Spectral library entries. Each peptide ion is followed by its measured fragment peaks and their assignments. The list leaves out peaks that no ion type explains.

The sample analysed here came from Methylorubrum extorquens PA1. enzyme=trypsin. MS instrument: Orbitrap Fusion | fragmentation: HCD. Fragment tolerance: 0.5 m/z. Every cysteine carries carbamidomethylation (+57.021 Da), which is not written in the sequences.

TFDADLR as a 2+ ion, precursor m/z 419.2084
120.2 / 28.2 [F immonium]
175.0 / 21.2 [y1]
221.1 / 100.0 [a2]
249.1 / 9.3 [b2]
288.1 / 84.7 [y2]
346.1 / 2.9 [b3-H2O]
474.3 / 25.6 [y4]
475.1 / 6.5 [y4 iso1]
589.3 / 45.1 [y5]
590.3 / 8.2 [y5 iso1]
736.4 / 3.1 [y6]
How sure: 0.99

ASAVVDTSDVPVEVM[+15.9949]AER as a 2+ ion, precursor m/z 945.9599
159.0 / 16.0 [b2]
175.2 / 27.4 [y1]
212.1 / 63.9 [b3-H2O]
230.1 / 71.5 [b3]
301.3 / 76.0 [a4]
304.2 / 18.6 [y2]
329.3 / 100.0 [b4]
428.2 / 47.3 [b5]
522.2 / 41.4 [y4]
621.3 / 28.4 [y5]
644.4 / 21.7 [b7]
732.5 / 33.7 [y13++]
846.4 / 35.5 [b9]
847.6 / 20.0 [b9 iso1]
936.9 / 29.6 [parent-H2O++]
1045.6 / 20.8 [y9]
1247.7 / 16.1 [y11]
1463.7 / 20.1 [y13]
How sure: 0.99

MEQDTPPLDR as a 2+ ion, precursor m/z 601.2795
175.1 / 13.8 [y1]
233.1 / 27.2 [a2]
243.2 / 8.1 [b2-H2O]
244.1 / 22.8 [b2-NH3]
261.0 / 22.0 [b2]
272.1 / 9.4 [y2-H2O]
290.3 / 8.9 [y2 or y5-H2O++]
299.2 / 33.0 [y5++]
389.2 / 12.3 [b3]
500.3 / 21.5 [y4]
501.3 / 4.1 [y4 iso1]
504.1 / 6.0 [b4]
579.4 / 7.4 [y5-H2O]
587.3 / 4.0 [b5-H2O]
592.5 / 12.5 [parent-H2O++]
597.4 / 100.0 [y5]
598.4 / 21.1 [y5 iso1]
698.4 / 33.7 [y6]
699.4 / 7.4 [y6 iso1]
795.4 / 4.2 [y7-H2O]
813.5 / 27.1 [y7]
814.5 / 9.3 [y7 iso1]
923.5 / 3.7 [y8-H2O]
924.5 / 15.2 [y8-NH3]
925.6 / 3.4 [y8-NH3 iso1]
941.4 / 20.8 [y8]
942.5 / 6.4 [y8 iso1]
1052.6 / 3.2 [y9-H2O]
How sure: 0.99

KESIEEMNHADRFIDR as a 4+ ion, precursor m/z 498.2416
110.2 / 22.1 [H immonium]
173.1 / 38.0 [b3++]
175.0 / 31.2 [y1]
343.9 / 36.4 [y8+++]
446.8 / 58.7 [y7++]
515.5 / 31.8 [y8++]
572.4 / 51.6 [y9++]
637.9 / 41.7 [y10++]
702.6 / 36.7 [y11++]
767.1 / 100.0 [y12++]
823.4 / 9.8 [y13++]
How sure: 0.99

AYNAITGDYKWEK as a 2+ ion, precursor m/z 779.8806
129.2 / 11.1 [y1-H2O]
136.1 / 11.0 [Y immonium]
207.1 / 36.7 [a2]
235.1 / 27.4 [b2]
349.1 / 87.3 [b3]
350.0 / 17.2 [b3 iso1]
420.2 / 71.2 [b4]
421.4 / 9.2 [b4 iso1]
462.3 / 26.4 [y3]
513.8 / 34.7 [y8++]
533.3 / 15.4 [b5]
590.5 / 37.1 [y4]
634.4 / 17.1 [b6]
663.1 / 30.6 [y11++]
753.4 / 13.8 [y5]
771.1 / 49.7 [parent-H2O++]
925.5 / 51.2 [y7]
1026.7 / 100.0 [y8]
1027.5 / 66.0 [y8 iso1]
1139.6 / 41.0 [y9]
1210.7 / 28.7 [y10]
1412.6 / 9.5 [b12]
How sure: 0.99